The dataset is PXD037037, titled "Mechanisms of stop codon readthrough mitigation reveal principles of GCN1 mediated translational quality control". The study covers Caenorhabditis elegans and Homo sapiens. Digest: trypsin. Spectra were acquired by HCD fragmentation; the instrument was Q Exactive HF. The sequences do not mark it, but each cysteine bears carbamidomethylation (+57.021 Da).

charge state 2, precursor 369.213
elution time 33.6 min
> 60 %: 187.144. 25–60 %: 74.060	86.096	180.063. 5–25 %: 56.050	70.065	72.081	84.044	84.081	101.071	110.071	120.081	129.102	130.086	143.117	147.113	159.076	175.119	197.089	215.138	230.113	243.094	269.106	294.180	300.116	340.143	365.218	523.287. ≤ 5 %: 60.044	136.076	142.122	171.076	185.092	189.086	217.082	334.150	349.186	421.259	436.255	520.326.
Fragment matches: 60.044 -> imm S, 74.060 -> a1, 84.081 -> imm K-NH3, 86.096 -> imm L/I, 120.081 -> imm F, 129.102 -> y1-H2O, 130.086 -> y1-NH3, 147.113 -> y1, 159.076 -> internal-SA, 187.144 -> a2, 215.138 -> b2, 230.113 -> internal-SAA, 294.180 -> y2, 365.218 -> y3, 436.255 -> y4, 523.287 -> y5
Sequence: TLSAAFK - high
Mods: none | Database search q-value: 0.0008 | Protein's organism: Homo sapiens | Neutral mass: 736.411 Da